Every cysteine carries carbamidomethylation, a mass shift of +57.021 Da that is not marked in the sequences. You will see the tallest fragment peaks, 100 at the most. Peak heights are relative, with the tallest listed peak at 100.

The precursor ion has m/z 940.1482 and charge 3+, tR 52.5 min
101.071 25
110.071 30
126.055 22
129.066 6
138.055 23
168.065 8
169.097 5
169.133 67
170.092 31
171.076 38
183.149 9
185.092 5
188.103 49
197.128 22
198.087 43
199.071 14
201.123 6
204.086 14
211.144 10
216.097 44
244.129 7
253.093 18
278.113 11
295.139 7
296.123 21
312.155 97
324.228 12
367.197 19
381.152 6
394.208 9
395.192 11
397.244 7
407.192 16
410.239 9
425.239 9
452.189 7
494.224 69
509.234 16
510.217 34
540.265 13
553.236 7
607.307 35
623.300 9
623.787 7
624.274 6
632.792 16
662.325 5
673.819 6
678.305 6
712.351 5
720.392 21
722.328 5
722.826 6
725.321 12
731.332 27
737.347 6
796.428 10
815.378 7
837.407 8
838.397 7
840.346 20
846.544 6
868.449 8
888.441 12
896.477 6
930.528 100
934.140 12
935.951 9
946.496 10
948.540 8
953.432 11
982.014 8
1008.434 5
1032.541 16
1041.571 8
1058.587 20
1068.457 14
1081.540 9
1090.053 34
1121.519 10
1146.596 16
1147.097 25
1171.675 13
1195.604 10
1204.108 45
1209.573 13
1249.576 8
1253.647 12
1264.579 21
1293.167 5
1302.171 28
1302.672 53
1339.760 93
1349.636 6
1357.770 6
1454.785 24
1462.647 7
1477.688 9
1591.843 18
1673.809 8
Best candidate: unidentified

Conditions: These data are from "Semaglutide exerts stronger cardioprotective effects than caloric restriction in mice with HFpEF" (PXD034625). In terms of species, the sample is from Mus musculus. Recorded for this sample: material: blood plasma. The proteins were cleaved with trypsin. For these spectra the fragmentation method was HCD.